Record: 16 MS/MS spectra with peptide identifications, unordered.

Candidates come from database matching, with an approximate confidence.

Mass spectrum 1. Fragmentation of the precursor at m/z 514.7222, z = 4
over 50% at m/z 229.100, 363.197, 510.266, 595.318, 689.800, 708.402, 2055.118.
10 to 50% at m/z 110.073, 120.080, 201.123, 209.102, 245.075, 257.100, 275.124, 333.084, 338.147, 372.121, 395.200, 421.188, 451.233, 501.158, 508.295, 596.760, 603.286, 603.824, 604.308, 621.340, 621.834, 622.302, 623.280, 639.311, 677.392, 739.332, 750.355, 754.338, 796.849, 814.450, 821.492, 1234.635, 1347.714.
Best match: HHC[Carbamidomethyl]QGKDLTDWVDGC[Carbamidomethyl]DL
Posterior probability: 0.90
Alternative assignments: none found
PTMs: carbamidomethylation on C3 and carbamidomethylation on C15
Chemical formula: C85H126N26O30S2
Calculated monoisotopic mass: 2054.8575 Da
Intensity explained: 15%
Residues the ladder does not order: C3-D10, G14-L17
Peak annotations: imm. H (110.073), b2 (275.124), b10 2+ (596.760), b11 2+ (689.800), b12 2+ (739.332), b13 2+ (796.849)

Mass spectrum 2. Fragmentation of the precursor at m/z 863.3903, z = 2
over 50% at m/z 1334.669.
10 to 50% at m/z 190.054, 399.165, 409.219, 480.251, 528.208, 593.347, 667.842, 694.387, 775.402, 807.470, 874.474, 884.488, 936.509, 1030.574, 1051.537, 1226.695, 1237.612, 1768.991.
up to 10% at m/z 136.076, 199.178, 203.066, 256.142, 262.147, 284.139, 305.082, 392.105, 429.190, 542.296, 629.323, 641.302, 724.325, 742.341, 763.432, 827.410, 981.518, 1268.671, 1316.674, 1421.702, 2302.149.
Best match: [Acetyl]-M[Oxidation]DSPWDELTLAFSR
Posterior probability: 0.99
Alternative assignments: none found
PTMs: acetylation on the N-terminus and oxidation on M1
Chemical formula: C76H112N18O26S
Calculated monoisotopic mass: 1724.7716 Da
Intensity explained: 68%
Species: Sus scrofa
Residues the ladder does not order: S13-R14
Peak annotations: b1 (190.054), int(DS) (203.066), int(PW-CO) (256.142), y2 (262.147), int(PW) (284.139), b2 (305.082), b3 (392.105), int(PWD) (399.165), y3 (409.219), y4 (480.251), int(PWDE) (528.208), y5 (593.347), y11 2+ (667.842), y6 (694.387), int(PWDELT) (742.341), y7 (807.470), y8 (936.509), y9 (1051.537), y10 (1237.612), y11-H2O (1316.674), y11 (1334.669), y12 (1421.702)

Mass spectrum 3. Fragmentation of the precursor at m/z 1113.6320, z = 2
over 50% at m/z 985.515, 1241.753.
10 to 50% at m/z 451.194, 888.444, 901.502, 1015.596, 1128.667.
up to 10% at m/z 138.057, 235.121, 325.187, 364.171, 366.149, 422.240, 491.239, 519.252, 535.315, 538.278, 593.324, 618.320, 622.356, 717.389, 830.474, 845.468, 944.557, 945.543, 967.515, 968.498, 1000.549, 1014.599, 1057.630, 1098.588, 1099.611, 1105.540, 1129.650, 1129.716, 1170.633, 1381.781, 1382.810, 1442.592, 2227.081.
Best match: VKPHFHVVLAIPPLNLSC[Carbamidomethyl]GK
Posterior probability: 0.90
Alternative assignments: none found
PTMs: carbamidomethylation on C18
Chemical formula: C104H168N28O24S
Calculated monoisotopic mass: 2225.2507 Da
Intensity explained: 62%
Residues the ladder does not order: V1-V7, P13-L16, C18-K20
Peak annotations: int(PLN) (325.187), y3 (364.171), int(PPLN) (422.240), y4 (451.194), int(PPLNLS) (622.356), b7 (845.468), y8 (888.444), b8 (944.557), y9-H2O (967.515), y9-NH3 (968.498), y9 (985.515), b9 (1057.630), y10 (1098.588), b10 (1128.667), b11 (1241.753), y13 (1381.781)

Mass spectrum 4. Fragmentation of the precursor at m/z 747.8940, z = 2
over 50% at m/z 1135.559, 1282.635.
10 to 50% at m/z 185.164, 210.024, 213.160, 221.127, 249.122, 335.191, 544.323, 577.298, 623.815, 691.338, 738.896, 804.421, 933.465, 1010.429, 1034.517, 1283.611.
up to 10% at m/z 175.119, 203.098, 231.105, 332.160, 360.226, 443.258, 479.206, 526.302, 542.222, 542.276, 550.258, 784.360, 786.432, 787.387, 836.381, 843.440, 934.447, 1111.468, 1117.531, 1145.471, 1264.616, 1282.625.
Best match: VIFTTEINNQTSK
Posterior probability: 0.99
Alternative assignments: none found
PTMs: none
Chemical formula: C65H107N17O23
Calculated monoisotopic mass: 1493.7726 Da
Intensity explained: 56%
Species: Sus scrofa
Residues the ladder does not order: V1-I2, N9-Q10, T11-K13
Peak annotations: a2 (185.164), b2 (213.160), int(FT-CO) (221.127), int(FT) (249.122), y3 (335.191), b3 (360.226), y5 (577.298), y6 (691.338), precursor-H2O 2+ (738.896), b7-H2O (786.432), y7-NH3 (787.387), y7 (804.421), y8 (933.465), y9 (1034.517), y10 (1135.559), y11-H2O (1264.616), y11 (1282.625)

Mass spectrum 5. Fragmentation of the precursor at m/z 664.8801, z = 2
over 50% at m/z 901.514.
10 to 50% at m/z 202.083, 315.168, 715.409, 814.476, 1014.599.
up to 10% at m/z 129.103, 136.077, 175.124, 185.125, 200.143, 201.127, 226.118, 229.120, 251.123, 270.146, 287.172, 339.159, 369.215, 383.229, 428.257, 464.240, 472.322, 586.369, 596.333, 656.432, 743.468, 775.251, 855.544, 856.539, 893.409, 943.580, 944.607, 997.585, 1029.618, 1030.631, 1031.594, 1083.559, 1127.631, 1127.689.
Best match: SNLLSVENLIAR
Posterior probability: 0.99
Alternative assignments: none found
PTMs: none
Chemical formula: C57H101N17O19
Calculated monoisotopic mass: 1327.7460 Da
Intensity explained: 76%
Residues the ladder does not order: S1-N2, L9-R12
Peak annotations: b2 (202.083), int(VE) (229.120), a3 (287.172), b3 (315.168), b4 (428.257), y4 (472.322), y5 (586.369), b6-H2O (596.333), y6 (715.409), y7 (814.476), y8 (901.514), y9-NH3 (997.585), y9 (1014.599), y10 (1127.689)

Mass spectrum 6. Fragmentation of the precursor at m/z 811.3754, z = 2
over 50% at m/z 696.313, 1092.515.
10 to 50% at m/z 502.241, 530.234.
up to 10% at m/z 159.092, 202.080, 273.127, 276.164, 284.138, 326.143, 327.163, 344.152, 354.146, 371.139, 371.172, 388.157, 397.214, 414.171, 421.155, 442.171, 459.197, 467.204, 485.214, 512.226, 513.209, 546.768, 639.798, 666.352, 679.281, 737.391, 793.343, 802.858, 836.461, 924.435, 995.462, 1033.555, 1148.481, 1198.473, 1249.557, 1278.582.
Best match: AASNWPALDPYC[Carbamidomethyl]TR
Posterior probability: 0.90
Alternative assignments: none found
PTMs: carbamidomethylation on C12
Chemical formula: C71H104N20O22S
Calculated monoisotopic mass: 1620.7355 Da
Intensity explained: 86%
Residues the ladder does not order: A1-N4, L8-D9, P10-C12, T13-R14
Peak annotations: imm. W (159.092), int(SN) (202.080), y2 (276.164), int(WP) (284.138), b4-H2O (326.143), b4 (344.152), int(PYC[Carbamidomethyl]) (421.155), int(ASNW) (459.197), int(SNWP) (485.214), a5 (502.241), b5-H2O (512.226), b5-NH3 (513.209), b5 (530.234), y9 2+ (546.768), y10 2+ (639.798), y5-NH3 (679.281), y5 (696.313), y6-H2O (793.343), precursor-NH3 2+ (802.858), y7 (924.435), y8 (995.462), y9 (1092.515), y10 (1278.582)

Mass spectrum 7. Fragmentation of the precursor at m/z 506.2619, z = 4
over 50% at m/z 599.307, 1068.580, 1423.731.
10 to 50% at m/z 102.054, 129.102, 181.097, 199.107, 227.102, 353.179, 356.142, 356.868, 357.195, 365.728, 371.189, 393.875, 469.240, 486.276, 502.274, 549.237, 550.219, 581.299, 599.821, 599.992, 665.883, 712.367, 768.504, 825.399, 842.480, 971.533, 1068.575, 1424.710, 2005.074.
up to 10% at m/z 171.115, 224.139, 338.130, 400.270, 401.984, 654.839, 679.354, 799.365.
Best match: QLEVEPEEPEGEKQKPR
Posterior probability: 0.90
Alternative assignments: none found
PTMs: none
Chemical formula: C86H140N24O32
Calculated monoisotopic mass: 2021.0065 Da
Intensity explained: 58%
Species: Sus scrofa
Residues the ladder does not order: Q1-E3, V4-E5, P6-E7, G11-Q14, K15-R17
Peak annotations: imm. E (102.054), b2-H2O (224.139), b3-H2O (353.179), y9 3+ (356.868), b3 (371.189), y3 (400.270), y8 2+ (486.276), b5-H2O (581.299), b5 (599.307), y11-H2O 2+ (654.839), y12 2+ (712.367), b7 (825.399), y7 (842.480), y8 (971.533), y9 (1068.580), y12 (1423.731)

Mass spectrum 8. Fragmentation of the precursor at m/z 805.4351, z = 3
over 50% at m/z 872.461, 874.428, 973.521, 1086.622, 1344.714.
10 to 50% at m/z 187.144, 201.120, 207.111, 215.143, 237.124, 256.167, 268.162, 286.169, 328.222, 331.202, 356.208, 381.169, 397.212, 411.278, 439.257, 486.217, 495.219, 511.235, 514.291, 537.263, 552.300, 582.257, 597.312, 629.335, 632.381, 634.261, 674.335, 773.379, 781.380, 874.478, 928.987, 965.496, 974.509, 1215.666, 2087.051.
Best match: TLLTELATVQEEIVTVHNTFR
Posterior probability: 0.90
Alternative assignments: none found
PTMs: none
Chemical formula: C107H176N28O35
Calculated monoisotopic mass: 2413.2853 Da
Intensity explained: 41%
Species: Sus scrofa
Residues the ladder does not order: T1-L2, T4-E5, A7-Q10, V14-V16, H17-R21
Peak annotations: a2 (187.144), b2 (215.143), b3 (328.222), y5 (674.335), y15 2+ (872.461), y16 2+ (928.987), y8 (973.521), y9 (1086.622), y10 (1215.666), y11 (1344.714), y18 (2087.051)

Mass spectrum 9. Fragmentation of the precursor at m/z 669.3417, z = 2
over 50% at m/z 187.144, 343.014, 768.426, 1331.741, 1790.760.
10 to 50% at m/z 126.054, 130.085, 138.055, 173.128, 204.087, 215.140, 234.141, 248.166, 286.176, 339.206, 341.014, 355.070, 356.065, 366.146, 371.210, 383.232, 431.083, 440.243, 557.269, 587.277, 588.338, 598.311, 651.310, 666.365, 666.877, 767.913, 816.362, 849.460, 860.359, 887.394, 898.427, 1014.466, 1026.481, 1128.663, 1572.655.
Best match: TPLQM[Oxidation]YPAATTK
Posterior probability: 0.90
Alternative assignments: none found
PTMs: oxidation on M5
Chemical formula: C59H96N14O19S
Calculated monoisotopic mass: 1336.6697 Da
Intensity explained: 10%
Residues the ladder does not order: T1-L3, P7-K12
Peak annotations: y1-NH3 (130.085), b4 (440.243), b5 (587.277), y6 (588.338), y8 (898.427), y9 (1026.481)

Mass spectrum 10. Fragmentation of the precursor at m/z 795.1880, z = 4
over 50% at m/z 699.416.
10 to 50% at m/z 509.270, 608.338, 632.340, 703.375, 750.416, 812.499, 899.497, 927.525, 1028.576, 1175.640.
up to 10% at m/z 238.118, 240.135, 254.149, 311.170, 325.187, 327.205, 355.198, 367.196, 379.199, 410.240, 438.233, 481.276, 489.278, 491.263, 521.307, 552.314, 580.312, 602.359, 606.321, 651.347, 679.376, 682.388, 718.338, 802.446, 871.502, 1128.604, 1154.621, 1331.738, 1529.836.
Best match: AAPTPAAAVPPPSPGVAPVPTGVFTDIPISNIR
Posterior probability: 0.99
Alternative assignments: none found
PTMs: none
Chemical formula: C146H233N37O42
Calculated monoisotopic mass: 3176.7234 Da
Intensity explained: 73%
Residues the ladder does not order: A1-P3, T4-P5, P10-S13, P14-V19, P20-T21, G22-V23, S30-R33
Peak annotations: b3 (240.135), int(PGV) (254.149), int(PAAA) (311.170), int(PGVA) (325.187), int(VPTG) (355.198), int(APTP) (367.196), int(PPPS) (379.199), a5 (410.240), b5 (438.233), a6 (481.276), y4 (489.278), b6-H2O (491.263), b6 (509.270), int(PGVAPV) (521.307), a7 (552.314), b7 (580.312), y5 (602.359), b8 (651.347), y6-NH3 (682.388), y6 (699.416), b9 (750.416), y7 (812.499), y8 (927.525), y9 (1028.576), b13 (1128.604), y10 (1175.640), y12 (1331.738), y14 (1529.836)

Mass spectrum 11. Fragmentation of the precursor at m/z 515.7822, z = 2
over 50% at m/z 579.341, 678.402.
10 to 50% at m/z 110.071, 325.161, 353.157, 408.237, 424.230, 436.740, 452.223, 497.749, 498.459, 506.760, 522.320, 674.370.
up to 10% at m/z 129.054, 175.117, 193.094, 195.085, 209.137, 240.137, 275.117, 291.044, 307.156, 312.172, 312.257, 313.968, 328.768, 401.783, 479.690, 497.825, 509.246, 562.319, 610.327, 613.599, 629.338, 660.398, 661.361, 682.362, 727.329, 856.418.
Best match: ASGHVGPLHR
Posterior probability: 0.99
Alternative assignments: none found
PTMs: none
Chemical formula: C44H71N17O12
Calculated monoisotopic mass: 1029.5468 Da
Intensity explained: 67%
Residues the ladder does not order: A1-S2, P7-L8
Peak annotations: imm. H (110.071), y1 (175.117), y2 (312.172), a4 (325.161), b4 (353.157), y7 2+ (408.237), a5 (424.230), y8 2+ (436.740), b5 (452.223), b6 (509.246), y4 (522.320), y5-NH3 (562.319), y5 (579.341), y6 (678.402)

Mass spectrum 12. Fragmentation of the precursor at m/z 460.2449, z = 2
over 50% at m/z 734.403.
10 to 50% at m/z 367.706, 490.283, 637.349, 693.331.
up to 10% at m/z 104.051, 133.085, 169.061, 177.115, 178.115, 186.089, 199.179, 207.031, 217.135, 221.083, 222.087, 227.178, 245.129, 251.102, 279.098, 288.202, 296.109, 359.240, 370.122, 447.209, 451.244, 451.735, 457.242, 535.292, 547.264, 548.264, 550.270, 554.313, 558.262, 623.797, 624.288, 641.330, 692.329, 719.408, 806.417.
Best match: GQPFMAIR
Posterior probability: 0.99
Alternative assignments: none found
PTMs: none
Chemical formula: C41H66N12O10S
Calculated monoisotopic mass: 918.4746 Da
Intensity explained: 74%
Residues the ladder does not order: G1-Q2, I7-R8
Peak annotations: imm. M (104.051), b2-NH3 (169.061), b2 (186.089), int(PF-CO) (217.135), int(PF) (245.129), y2 (288.202), y3 (359.240), y6 2+ (367.706), int(PFMA) (447.209), precursor-H2O 2+ (451.244), precursor-NH3 2+ (451.735), y4 (490.283), y5 (637.349), y6 (734.403)

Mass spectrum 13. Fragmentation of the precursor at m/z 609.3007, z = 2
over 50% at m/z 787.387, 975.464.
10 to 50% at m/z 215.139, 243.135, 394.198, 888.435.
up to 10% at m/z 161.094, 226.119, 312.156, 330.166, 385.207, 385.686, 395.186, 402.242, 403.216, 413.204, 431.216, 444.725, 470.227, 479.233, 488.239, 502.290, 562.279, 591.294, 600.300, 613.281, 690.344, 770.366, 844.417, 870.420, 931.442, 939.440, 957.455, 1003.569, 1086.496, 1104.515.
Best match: LESTPQC[Carbamidomethyl]NLR
Posterior probability: 0.99
Alternative assignments: none found
PTMs: carbamidomethylation on C7
Chemical formula: C49H84N16O18S
Calculated monoisotopic mass: 1216.5870 Da
Intensity explained: 93%
Residues the ladder does not order: N8-R10
Peak annotations: a2 (215.139), int(PQ) (226.119), b2 (243.135), b3-H2O (312.156), b3 (330.166), y6-NH3 2+ (385.686), y6 2+ (394.198), y3 (402.242), b4-H2O (413.204), b4 (431.216), y7 2+ (444.725), y8-H2O 2+ (479.233), y8 2+ (488.239), y4 (562.279), precursor-H2O 2+ (600.300), int(PQC[Carbamidomethyl]NL) (613.281), y5 (690.344), y6-NH3 (770.366), y6 (787.387), y7-H2O (870.420), y7 (888.435), y8-H2O (957.455), y8 (975.464), y9-H2O (1086.496), y9 (1104.515)

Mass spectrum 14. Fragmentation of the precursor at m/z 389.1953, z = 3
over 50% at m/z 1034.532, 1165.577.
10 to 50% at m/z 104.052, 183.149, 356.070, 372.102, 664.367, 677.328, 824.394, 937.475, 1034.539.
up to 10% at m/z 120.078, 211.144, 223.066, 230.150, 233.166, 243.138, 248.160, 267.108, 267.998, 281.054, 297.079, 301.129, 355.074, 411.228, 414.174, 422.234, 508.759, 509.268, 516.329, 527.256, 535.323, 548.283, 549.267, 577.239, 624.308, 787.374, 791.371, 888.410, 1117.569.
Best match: MPLFEHYTK
Posterior probability: 0.99
Alternative assignments: none found
PTMs: none
Chemical formula: C55H80N12O14S
Calculated monoisotopic mass: 1164.5638 Da
Intensity explained: 69%
Residues the ladder does not order: T8-K9
Peak annotations: imm. M (104.052), imm. F (120.078), int(PL-CO) (183.149), int(PL) (211.144), y2-H2O (230.150), y2 (248.160), int(EH) (267.108), int(HY) (301.129), y3 (411.228), y8-H2O 2+ (508.759), y4 (548.283), int(FEHY) (577.239), y5 (677.328), int(PLFEHY) (787.374), y6 (824.394), y7 (937.475), y8 (1034.532), precursor (1165.577)

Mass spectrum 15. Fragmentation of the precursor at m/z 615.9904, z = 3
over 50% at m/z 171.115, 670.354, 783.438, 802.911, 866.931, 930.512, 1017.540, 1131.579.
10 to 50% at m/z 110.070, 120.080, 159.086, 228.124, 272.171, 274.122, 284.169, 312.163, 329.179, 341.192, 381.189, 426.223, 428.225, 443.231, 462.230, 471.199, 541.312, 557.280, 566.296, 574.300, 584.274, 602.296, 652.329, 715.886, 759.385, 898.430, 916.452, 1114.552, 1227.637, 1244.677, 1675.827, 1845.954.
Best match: LGASSWLNSFLELSGHK
Posterior probability: 0.99
Alternative assignments: none found
PTMs: none
Chemical formula: C84H128N22O25
Calculated monoisotopic mass: 1844.9421 Da
Intensity explained: 88%
Residues the ladder does not order: H16-K17
Peak annotations: imm. H (110.070), imm. F (120.080), b2 (171.115), int(SW) (274.122), y2 (284.169), b4 (329.179), y3 (341.192), y4 (428.225), y5 (541.312), y10-H2O 2+ (557.280), y10 2+ (566.296), a6 (574.300), b6-H2O (584.274), b6 (602.296), y6-H2O (652.329), y6 (670.354), y12 2+ (715.886), y13 2+ (759.385), y7 (783.438), y14 2+ (802.911), y16 2+ (866.931), b9-H2O (898.430), b9 (916.452), y8 (930.512), y9 (1017.540), y10-NH3 (1114.552), y10 (1131.579), y11-NH3 (1227.637), y11 (1244.677), y15 (1675.827), precursor (1845.954)

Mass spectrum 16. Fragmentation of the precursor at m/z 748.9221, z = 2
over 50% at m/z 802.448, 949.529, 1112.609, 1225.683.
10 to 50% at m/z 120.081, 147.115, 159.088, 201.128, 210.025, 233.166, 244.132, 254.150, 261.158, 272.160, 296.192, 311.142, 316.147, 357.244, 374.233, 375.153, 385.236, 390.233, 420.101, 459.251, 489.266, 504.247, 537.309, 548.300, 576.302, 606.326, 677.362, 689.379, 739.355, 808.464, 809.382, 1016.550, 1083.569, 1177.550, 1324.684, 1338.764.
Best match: ASLLYFILSDLNK
Posterior probability: 0.99
Alternative assignments: none found
PTMs: none
Chemical formula: C71H113N15O20
Calculated monoisotopic mass: 1495.8286 Da
Intensity explained: 61%
Residues the ladder does not order: A1-S2, F6-I7
Peak annotations: imm. F (120.081), y1 (147.115), y2-NH3 (244.132), b3-H2O (254.150), y2 (261.158), b3 (272.160), y3 (374.233), y4 (489.266), int(LLYF) (537.309), b5 (548.300), y5 (576.302), b6-H2O (677.362), y6 (689.379), b7 (808.464), y8 (949.529), y9 (1112.609), y10 (1225.683), y11 (1338.764)

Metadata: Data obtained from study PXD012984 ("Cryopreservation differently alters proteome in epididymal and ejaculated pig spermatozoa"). The biological material was derived from Sus scrofa domesticus. Conditions of this sample: material: spermatozoa. The digesting enzyme was trypsin. Data were collected on TripleTOF 5600.